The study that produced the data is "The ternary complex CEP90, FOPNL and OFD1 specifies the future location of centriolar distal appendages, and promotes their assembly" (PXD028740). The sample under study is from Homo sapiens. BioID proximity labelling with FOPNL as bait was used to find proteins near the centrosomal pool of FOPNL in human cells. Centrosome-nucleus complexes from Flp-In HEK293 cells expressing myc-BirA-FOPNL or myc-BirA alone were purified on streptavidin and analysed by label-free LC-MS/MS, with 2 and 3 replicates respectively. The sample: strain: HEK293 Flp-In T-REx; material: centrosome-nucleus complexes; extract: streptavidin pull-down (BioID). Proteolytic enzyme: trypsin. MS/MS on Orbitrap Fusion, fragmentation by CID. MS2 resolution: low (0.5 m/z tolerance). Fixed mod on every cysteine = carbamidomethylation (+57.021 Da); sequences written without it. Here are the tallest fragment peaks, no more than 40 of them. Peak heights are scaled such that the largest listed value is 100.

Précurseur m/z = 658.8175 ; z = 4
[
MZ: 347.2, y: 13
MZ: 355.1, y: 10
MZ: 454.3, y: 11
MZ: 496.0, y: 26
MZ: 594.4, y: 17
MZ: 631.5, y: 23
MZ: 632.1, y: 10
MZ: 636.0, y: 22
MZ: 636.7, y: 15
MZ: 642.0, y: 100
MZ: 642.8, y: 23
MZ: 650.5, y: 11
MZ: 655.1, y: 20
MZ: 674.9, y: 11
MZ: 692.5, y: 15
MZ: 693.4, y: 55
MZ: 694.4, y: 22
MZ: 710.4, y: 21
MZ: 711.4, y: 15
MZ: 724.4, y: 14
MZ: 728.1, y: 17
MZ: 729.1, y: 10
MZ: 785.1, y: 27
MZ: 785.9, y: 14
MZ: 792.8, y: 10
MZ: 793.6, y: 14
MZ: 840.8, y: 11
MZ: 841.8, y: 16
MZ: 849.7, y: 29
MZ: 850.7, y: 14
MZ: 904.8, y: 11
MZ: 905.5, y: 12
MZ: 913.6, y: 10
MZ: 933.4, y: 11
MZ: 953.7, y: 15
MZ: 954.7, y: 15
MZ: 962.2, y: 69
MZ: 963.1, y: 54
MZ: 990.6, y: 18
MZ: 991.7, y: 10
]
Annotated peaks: [(693.4, "y6"), (990.6, "y9"), (496.0, "y9 2+"), (728.1, "y13 2+"), (785.1, "y14 2+"), (849.7, "y15 2+"), (913.6, "y16 2+"), (962.2, "y17 2+"), (642.0, "y17 3+"), (674.9, "y18 3+"), (710.4, "b6"), (594.4, "b5-NH3"), (692.5, "b6-H2O"), (694.4, "y6 13C"), (991.7, "y9 13C")]
Putative peptide: QKPQEVPQENGM[Dioxidation]EDPSISFSKPK, probability 0.35
Observed mass: 2631.241 Da